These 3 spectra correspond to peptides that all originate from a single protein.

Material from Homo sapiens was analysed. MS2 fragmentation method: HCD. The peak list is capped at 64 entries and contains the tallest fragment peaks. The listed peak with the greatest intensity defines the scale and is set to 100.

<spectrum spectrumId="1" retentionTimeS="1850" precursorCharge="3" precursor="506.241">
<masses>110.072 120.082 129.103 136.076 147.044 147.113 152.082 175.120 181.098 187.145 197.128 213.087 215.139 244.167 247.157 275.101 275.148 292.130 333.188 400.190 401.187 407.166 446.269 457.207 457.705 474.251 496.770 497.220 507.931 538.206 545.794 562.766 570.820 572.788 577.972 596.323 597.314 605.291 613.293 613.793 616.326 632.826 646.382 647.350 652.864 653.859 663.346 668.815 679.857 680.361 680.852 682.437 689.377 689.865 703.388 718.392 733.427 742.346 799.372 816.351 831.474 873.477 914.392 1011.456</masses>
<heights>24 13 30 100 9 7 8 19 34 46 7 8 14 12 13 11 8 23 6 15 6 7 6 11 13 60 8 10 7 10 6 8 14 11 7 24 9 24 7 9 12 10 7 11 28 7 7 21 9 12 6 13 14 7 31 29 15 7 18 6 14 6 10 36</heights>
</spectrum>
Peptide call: YQTLPDGHMPAMR
Confidence: confident, 99%
Ions assigned: imm H = 110.072, imm Y = 136.076, y_1 = 175.120, int TL-CO = 187.145, int TL-H2O = 197.128, int PD = 213.087, int TL = 215.139, b_2-NH3 = 275.101, b_2 = 292.130, y_7++ = 400.190, int PDGH = 407.166, y_8++ = 457.705, y_4 = 474.251, y_9-H2O++ = 497.220, int PDGHM = 538.206, y_10++ = 562.766, y_5 = 605.291, y_11++ = 613.293, y_11++ isotope = 613.793, y_12-NH3++ = 668.815, y_6 = 742.346, y_7 = 799.372, y_8 = 914.392, y_9 = 1011.456

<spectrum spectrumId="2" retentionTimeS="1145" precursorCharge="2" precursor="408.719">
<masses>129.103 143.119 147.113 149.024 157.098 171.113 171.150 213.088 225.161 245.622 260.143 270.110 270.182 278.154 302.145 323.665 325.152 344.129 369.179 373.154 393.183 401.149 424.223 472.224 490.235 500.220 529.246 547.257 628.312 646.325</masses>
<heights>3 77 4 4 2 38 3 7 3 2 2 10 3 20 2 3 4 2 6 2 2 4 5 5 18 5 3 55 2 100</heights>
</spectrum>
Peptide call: AVVGPDMK
Confidence: confident, 99%
Ions assigned: y_1-H2O = 129.103, a_2 = 143.119, y_1 = 147.113, int VG = 157.098, b_2 = 171.113, int PD = 213.088, y_4++ = 245.622, y_2-H2O = 260.143, int GPD = 270.110, b_3 = 270.182, y_2 = 278.154, y_6++ = 323.665, int PDM = 344.129, int VGPD = 369.179, y_3 = 393.183, int GPDM = 401.149, y_4-H2O = 472.224, y_4 = 490.235, y_5-H2O = 529.246, y_5 = 547.257, y_6-H2O = 628.312, y_6 = 646.325

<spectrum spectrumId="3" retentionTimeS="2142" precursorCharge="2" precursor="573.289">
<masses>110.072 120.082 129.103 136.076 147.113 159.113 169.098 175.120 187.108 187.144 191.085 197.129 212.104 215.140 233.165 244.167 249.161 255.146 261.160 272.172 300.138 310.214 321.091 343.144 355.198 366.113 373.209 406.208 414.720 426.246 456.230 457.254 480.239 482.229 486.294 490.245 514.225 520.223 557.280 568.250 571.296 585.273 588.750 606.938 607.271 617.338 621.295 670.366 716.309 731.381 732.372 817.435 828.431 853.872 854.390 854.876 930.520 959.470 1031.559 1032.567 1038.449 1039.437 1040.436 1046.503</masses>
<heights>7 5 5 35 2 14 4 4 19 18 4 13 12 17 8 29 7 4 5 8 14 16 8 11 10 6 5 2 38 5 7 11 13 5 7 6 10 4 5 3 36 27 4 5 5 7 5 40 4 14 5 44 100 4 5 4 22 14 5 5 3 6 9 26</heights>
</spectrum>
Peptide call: VSMPNMLEPK
Confidence: confident, 99%
Ions assigned: y_1-H2O = 129.103, y_1 = 147.113, a_2 = 159.113, b_2-H2O = 169.098, b_2 = 187.108, y_2 = 244.167, b_3-H2O = 300.138, int MPN = 343.144, y_3-H2O = 355.198, y_3 = 373.209, y_7-NH3++ = 406.208, y_7++ = 414.720, int PNML = 456.230, y_8++ = 480.239, y_4 = 486.294, int PNMLE = 585.273, y_5 = 617.338, y_6 = 731.381, y_7 = 828.431, y_8 = 959.470, y_9 = 1046.503

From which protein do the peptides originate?
Actin-binding LIM protein 1 (ABLIM1, O14639).

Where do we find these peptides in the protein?
AVVGPDMK (576-583), YQTLPDGHMPAMR (688-700), VSMPNMLEPK (705-714).

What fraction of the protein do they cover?
31 of 778 residues (4%).